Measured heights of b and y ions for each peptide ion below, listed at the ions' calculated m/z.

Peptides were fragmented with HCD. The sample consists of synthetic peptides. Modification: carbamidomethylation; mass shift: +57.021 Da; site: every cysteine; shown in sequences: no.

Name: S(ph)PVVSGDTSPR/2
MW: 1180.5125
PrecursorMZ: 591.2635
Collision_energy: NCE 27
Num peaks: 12
265.058 3 b2
272.172 2 y2
359.204 2 y3
364.127 36 b3
460.251 13 y4
463.195 8 b4
507.764 9 y10²⁺
575.278 4 y5
632.300 17 y6
719.332 88 y7
818.400 100 y8
917.469 9 y9

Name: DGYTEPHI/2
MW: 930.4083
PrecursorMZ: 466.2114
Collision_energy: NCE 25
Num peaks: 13
132.102 7 y1
173.056 17 b2
269.161 13 y2
298.656 4 y5²⁺
336.119 11 b3
366.214 70 y3
380.187 33 y6²⁺
400.664 4 b7²⁺
437.167 6 b4
495.256 17 y4
596.304 100 y5
759.367 23 y6
816.389 11 y7

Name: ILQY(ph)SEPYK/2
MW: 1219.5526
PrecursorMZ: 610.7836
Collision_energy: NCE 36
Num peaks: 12
147.113 25 y1
227.175 12 b2
310.176 17 y2
355.234 3 b3
407.229 100 y3
497.700 6 y7²⁺
536.271 5 y4
554.242 6 y8²⁺
623.304 15 y5
866.333 39 y6
994.392 20 y7
1107.476 16 y8

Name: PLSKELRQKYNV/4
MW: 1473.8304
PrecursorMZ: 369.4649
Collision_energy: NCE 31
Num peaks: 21
211.144 33 b2
213.639 8 b4²⁺
278.160 13 b5²⁺
298.176 21 b3
307.515 2 y7³⁺
334.703 5 b6²⁺
393.228 13 y9³⁺
404.227 11 y6²⁺
422.238 43 y10³⁺
426.271 8 b4
459.933 30 y11³⁺
460.769 30 y7²⁺
525.291 43 y8²⁺
555.314 8 b5
589.338 38 y9²⁺
632.854 100 y10²⁺
668.398 3 b6
679.383 78 b11²⁺
807.447 32 y6
920.531 19 y7
1049.574 13 y8

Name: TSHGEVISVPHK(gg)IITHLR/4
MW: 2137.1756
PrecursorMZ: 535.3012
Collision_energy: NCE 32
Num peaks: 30
175.119 6 y1
189.087 1 b2
213.135 1 y3²⁺
288.203 4 y2
326.146 4 b3
377.896 2 y8³⁺
383.167 2 b4
406.201 2 b8²⁺
410.247 26 y9³⁺
425.262 7 y3
472.281 1 y11³⁺
497.811 4 y7²⁺
504.261 3 b10²⁺
512.210 13 b5
526.310 16 y4
566.341 23 y8²⁺
611.278 29 b6
614.867 100 y9²⁺
639.394 9 y5
650.706 3 y16³⁺
664.401 3 y10²⁺
707.917 19 y11²⁺
724.362 6 b7
752.478 11 y6
764.460 5 y12²⁺
811.394 10 b8
910.463 1 b9
994.616 11 y7
1131.675 2 y8
1228.727 3 y9

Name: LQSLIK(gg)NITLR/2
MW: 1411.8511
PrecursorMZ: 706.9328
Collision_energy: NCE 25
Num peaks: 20
175.119 12 y1
242.150 47 b2
288.203 7 y2
329.182 21 b3
389.251 27 y3
442.266 13 b4
502.335 9 y4
542.846 7 y8²⁺
555.350 5 b5
586.362 50 y9²⁺
616.378 24 y5
650.391 10 y10²⁺
797.488 10 b6
858.516 65 y6
971.600 48 y7
1024.615 6 b8
1084.684 22 y8
1125.663 4 b9
1171.716 100 y9
1238.747 8 b10

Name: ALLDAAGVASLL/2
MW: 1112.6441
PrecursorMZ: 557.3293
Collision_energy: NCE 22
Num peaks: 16
132.102 97 y1
185.128 54 b2
245.186 73 y2
298.213 21 b3
332.218 25 y3
403.255 66 y4
413.239 23 b4
484.277 27 b5
555.314 48 b6
612.335 20 b7
630.382 25 y7
701.419 14 y8
711.404 72 b8
782.441 61 b9
869.473 100 b10
982.557 24 b11